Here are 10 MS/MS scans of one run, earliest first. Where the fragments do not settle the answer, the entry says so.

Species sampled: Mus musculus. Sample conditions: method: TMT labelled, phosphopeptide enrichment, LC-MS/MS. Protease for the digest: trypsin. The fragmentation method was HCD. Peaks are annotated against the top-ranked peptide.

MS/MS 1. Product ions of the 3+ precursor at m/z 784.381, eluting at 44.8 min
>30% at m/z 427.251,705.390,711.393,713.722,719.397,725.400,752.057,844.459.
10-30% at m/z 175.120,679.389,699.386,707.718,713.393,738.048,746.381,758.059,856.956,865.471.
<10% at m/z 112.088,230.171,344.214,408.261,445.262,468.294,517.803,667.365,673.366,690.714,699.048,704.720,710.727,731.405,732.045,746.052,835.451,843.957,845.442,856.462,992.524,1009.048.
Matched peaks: 175.120 is y1+ +R, 468.294 is y4+ +PPV, 679.389 is y6+ +PN, 344.214 is b2+ +(tmt)-GG, 427.251 is b3-H3PO4+, 112.088 is imm. R-NH3, 230.171 is cleaved tag
Match: (tmt)-GGT(ph)PAGSTRGS(ph)PTRPNPPVR, 0.40; alternatively (tmt)-GGT(ph)PAGSTRGSPT(ph)RPNPPVR, 0.15; alternatively (tmt)-GGT(ph)PAGS(ph)TRGSPTRPNPPVR, 0.10; alternatively (tmt)-GGT(ph)PAGST(ph)RGSPTRPNPPVR, 0.05
Same sequence; the site is what is uncertain.

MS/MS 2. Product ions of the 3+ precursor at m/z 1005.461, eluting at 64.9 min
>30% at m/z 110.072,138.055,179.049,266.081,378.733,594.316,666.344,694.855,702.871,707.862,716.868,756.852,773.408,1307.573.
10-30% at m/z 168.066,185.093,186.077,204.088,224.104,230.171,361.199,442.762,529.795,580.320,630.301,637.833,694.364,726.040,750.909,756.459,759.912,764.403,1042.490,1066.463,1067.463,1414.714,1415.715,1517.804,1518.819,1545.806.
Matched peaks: 179.049 is y1+ +C(cam), 266.081 is y2+ +S, 1066.463 is y10-CH4SO+, 1307.573 is y13-CH4SO+, 756.459 is b5-H3PO4+, 378.733 is b5-H3PO4++, 442.762 is b6-H3PO4++, 529.795 is b8-H3PO4++, 594.316 is b9-H3PO4++, 637.833 is b10-H3PO4++, 666.344 is b11-H3PO4++, 716.868 is b12-H3PO4++, 756.852 is b12-H2O++, 1545.806 is b13-H3PO4+, 773.408 is b13-H3PO4++, 185.093 is internal-PS, 110.072 is imm. H, 230.171 is cleaved tag, 1067.463 is y10-CH4SO+ iso1
Match: (tmt)-SRTLS(ph)QSSESGTLPSGPPGHTM(ox)EVSC(cam), 0.70; alternatively (tmt)-S(ph)RTLSQSSESGTLPSGPPGHTM(ox)EVSC(cam), 0.15
Same sequence; the site is what is uncertain.

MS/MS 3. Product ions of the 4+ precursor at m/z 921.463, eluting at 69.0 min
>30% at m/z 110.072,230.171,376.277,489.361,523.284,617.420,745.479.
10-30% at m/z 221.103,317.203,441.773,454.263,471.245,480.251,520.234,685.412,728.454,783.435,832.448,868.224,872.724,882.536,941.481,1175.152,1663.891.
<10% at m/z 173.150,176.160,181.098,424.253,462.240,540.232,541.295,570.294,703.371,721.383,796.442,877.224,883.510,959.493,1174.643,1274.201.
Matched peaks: 376.277 is y1+ +K(tmt), 489.361 is y2+ +I, 617.420 is y3+ +Q, 745.479 is y4+ +Q, 882.536 is y5+ +H, 441.773 is y5++, 1663.891 is y12+, 832.448 is y12++, 1174.643 is y16++, 783.435 is y16+++, 317.203 is b1+ +(tmt)-S, 454.263 is b2+ +H, 541.295 is b3+ +S, 728.454 is y4-NH3+, 523.284 is b3-H2O+, 721.383 is b5-H2O+, 959.493 is b7-H3PO4+, 480.251 is b7-H3PO4++, 520.234 is b7-H2O++, 540.232 is internal-PPTED, 685.412 is internal-PETK(tmt), 110.072 is imm. H, 230.171 is cleaved tag, 1175.152 is y16++ iso1
Match: (tmt)-SHSPTHT(ph)PT(ph)PETK(tmt)PPTEDELHQQIK(tmt), 0.45; alternatively (tmt)-SHSPT(ph)HTPT(ph)PETK(tmt)PPTEDELHQQIK(tmt), 0.25; alternatively (tmt)-SHS(ph)PTHTPT(ph)PETK(tmt)PPTEDELHQQIK(tmt), 0.15
Same sequence; the site is what is uncertain.

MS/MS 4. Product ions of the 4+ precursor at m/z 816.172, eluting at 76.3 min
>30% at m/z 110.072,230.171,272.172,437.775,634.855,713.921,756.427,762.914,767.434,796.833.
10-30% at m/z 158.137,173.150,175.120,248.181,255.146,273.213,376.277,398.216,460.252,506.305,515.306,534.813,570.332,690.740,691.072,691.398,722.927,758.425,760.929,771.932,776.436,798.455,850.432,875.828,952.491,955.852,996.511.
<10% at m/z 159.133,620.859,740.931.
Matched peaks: 175.120 is y1+ +R, 272.172 is y2+ +P, 460.252 is y4+ +TS, 437.775 is b4++, 506.305 is b5++ +H, 534.813 is b6++ +G, 570.332 is b7++ +A, 634.855 is b8++ +E, 691.398 is b9++ +I, 740.931 is b10++ +V, 255.146 is y2-NH3+, 996.511 is y10-H3PO4+, 273.213 is a1+, 110.072 is imm. H, 230.171 is cleaved tag
Match: (tmt)-AK(tmt)TDHGAEIVYK(tmt)S(ph)PVVS(ph)GDTSPR, 0.75; alternatively (tmt)-AK(tmt)TDHGAEIVY(ph)K(tmt)SPVVS(ph)GDTSPR, 0.15; alternatively (tmt)-AK(tmt)TDHGAEIVYK(tmt)S(ph)PVVSGDTS(ph)PR, 0.05
Same sequence; the site is what is uncertain.

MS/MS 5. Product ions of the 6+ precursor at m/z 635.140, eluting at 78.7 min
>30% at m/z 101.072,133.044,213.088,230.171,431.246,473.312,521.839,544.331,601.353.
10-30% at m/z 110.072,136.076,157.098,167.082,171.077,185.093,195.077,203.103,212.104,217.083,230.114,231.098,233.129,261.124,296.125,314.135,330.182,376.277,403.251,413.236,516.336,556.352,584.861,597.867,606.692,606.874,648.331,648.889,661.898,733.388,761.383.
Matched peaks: 376.277 is y1+ +K(tmt), 473.312 is y4++ +PK(tmt)D, 521.839 is y5++ +P, 648.331 is y13+++, 431.246 is b3+ +(tmt)-GGS, 544.331 is b4+ +L, 601.353 is b5+ +G, 761.383 is b6+ +C(cam), 556.352 is y6-H3PO4++, 606.874 is y7-H3PO4++, 413.236 is b3-H2O+, 403.251 is a3+, 516.336 is a4+, 733.388 is a6+, 157.098 is internal-SP-CO, 167.082 is internal-SP-H2O, 185.093 is internal-SP, 203.103 is internal-TE-CO, 212.104 is internal-QT-H2O, 213.088 is internal-DP, 217.083 is internal-TD, 230.114 is internal-QT, 231.098 is internal-TE, 233.129 is internal-PY-CO, 261.124 is internal-PY, 296.125 is internal-TDP-H2O, 314.135 is internal-TDP, 101.072 is imm. Q, 133.044 is imm. C(cam), 136.076 is imm. Y, 230.171 is cleaved tag
Match: (tmt)-GGSLGC(cam)QTETDPDTQSPPYM(ox)GATS(ph)PPK(tmt)DK(tmt), 0.80

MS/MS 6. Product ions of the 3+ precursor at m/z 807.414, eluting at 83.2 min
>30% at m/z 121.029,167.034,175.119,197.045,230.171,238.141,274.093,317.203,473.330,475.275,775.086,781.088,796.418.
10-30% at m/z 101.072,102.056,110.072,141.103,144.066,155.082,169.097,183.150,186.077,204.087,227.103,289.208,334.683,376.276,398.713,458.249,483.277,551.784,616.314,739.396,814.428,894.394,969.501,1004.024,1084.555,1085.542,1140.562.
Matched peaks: 175.119 is y1+ +R, 475.275 is y4+ +GSR, 238.141 is y4++, 551.784 is y10++, 317.203 is b1+ +(tmt)-S, 894.394 is b8+, 458.249 is y4-NH3+, 1084.555 is y10-H2O+, 1085.542 is y10-NH3+, 483.277 is b3-H3PO4+, 739.396 is b7-H3PO4+, 796.418 is b8-H3PO4+, 289.208 is a1+, 101.072 is imm. Q, 230.171 is cleaved tag
Match: (tmt)-SPS(ph)GGAAGPLLTPSQSLDGSRR, 0.80; alternatively (tmt)-S(ph)PSGGAAGPLLTPSQSLDGSRR, 0.10
Same sequence; the site is what is uncertain.

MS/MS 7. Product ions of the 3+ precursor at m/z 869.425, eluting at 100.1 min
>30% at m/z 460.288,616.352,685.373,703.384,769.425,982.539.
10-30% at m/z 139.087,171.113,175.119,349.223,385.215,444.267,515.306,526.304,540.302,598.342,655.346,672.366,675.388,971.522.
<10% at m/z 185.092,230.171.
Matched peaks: 175.119 is y1+ +R, 460.288 is y4+ +ALT, 672.366 is y6+ +PD, 769.425 is y7+ +P, 385.215 is y7++, 971.522 is y9+ +TT, 444.267 is b2+ +(tmt)-DV, 515.306 is b3+ +A, 616.352 is b4+ +T, 703.384 is b5+ +S, 655.346 is y6-NH3+, 598.342 is b4-H2O+, 685.373 is b5-H2O+, 982.539 is b8-H3PO4+, 675.388 is a5+, 171.113 is internal-VA, 185.092 is internal-SP, 230.171 is cleaved tag
Match: (tmt)-DVATSPIS(ph)PTENNTTPPDALTR, 0.85

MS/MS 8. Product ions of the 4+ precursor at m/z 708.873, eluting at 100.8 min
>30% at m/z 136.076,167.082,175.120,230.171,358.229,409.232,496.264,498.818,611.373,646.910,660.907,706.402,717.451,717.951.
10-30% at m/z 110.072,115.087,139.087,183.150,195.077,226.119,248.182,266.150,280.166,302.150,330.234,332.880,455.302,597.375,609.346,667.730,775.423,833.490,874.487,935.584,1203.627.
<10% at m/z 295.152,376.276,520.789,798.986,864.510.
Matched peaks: 175.120 is y1+ +R, 409.232 is y3+ +PH, 496.264 is y4+ +S, 609.346 is y5+ +L, 706.402 is y6+ +P, 358.229 is b1+ +(tmt)-Q, 455.302 is b4++ +PPK(tmt), 498.818 is b5++ +S, 611.373 is b7++ +PQ, 660.907 is b8++ +V, 717.451 is b9++ +L, 798.986 is b10++ +Y, 295.152 is y2-NH3+, 775.423 is y7-H3PO4+, 874.487 is y8-H3PO4+, 833.490 is b11-H3PO4++, 1203.627 is b17-H2O++, 330.234 is a1+, 226.119 is internal-PQ, 110.072 is imm. H, 136.076 is imm. Y, 230.171 is cleaved tag, 717.951 is b9++ iso1
Match: (tmt)-QPPK(tmt)SPQVLYS(ph)PVS(ph)PLSPHR, 0.85; alternatively (tmt)-QPPK(tmt)SPQVLY(ph)SPVS(ph)PLSPHR, 0.10
Same sequence; the site is what is uncertain.

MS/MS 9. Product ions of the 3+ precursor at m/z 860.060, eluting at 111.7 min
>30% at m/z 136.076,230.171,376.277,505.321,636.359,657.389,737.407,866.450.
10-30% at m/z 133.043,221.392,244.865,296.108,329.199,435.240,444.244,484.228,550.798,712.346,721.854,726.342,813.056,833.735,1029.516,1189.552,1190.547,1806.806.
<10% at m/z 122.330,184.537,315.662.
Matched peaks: 376.277 is y1+ +K(tmt), 505.321 is y2+ +E, 636.359 is y3+ +M, 737.407 is y4+ +T, 866.450 is y5+ +E, 1029.516 is y6+ +Y, 1189.552 is y7+ +C(cam), 484.228 is b6++, 657.389 is b4-H3PO4+, 329.199 is b4-H3PO4++, 435.240 is b6-H3PO4++, 726.342 is b11-H3PO4++, 133.043 is imm. C(cam), 136.076 is imm. Y, 230.171 is cleaved tag, 1190.547 is y7+ iso1
Match: (tmt)-TTRS(ph)PDTSAYC(cam)YETMEK(tmt), 0.85; alternatively (tmt)-T(ph)TRSPDTSAYC(cam)YETMEK(tmt), 0.10; alternatively (tmt)-TT(ph)RSPDTSAYC(cam)YETMEK(tmt), 0.05
Same sequence; the site is what is uncertain.

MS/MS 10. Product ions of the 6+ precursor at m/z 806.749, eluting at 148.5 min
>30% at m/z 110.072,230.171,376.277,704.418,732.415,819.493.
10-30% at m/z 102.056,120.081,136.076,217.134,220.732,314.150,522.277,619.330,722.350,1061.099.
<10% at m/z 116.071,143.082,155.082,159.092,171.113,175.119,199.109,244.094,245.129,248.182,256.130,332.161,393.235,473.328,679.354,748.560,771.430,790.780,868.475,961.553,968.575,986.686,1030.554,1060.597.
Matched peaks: 376.277 is y1+ +K(tmt), 986.686 is y4+ +PK(tmt)R, 868.475 is y10++, 393.235 is b1+ +(tmt)-Y, 522.277 is b2+ +E, 619.330 is b3+ +P, 732.415 is b4+ +I, 819.493 is y10-H3PO4++, 1060.597 is y15-H3PO4++, 704.418 is a4+, 155.082 is internal-GP, 171.113 is internal-GI, 199.109 is internal-TP, 217.134 is internal-PF-CO, 244.094 is internal-NE, 245.129 is internal-PF, 256.130 is internal-PTG, 314.150 is internal-PFS-H2O, 332.161 is internal-PFS, 102.056 is imm. E, 110.072 is imm. H, 120.081 is imm. F, 136.076 is imm. Y, 230.171 is cleaved tag
Match: (tmt)-YEPIPFSASMNESTPTGITDHIAQGPEPNLEES(ph)PK(tmt)RK(tmt), 0.60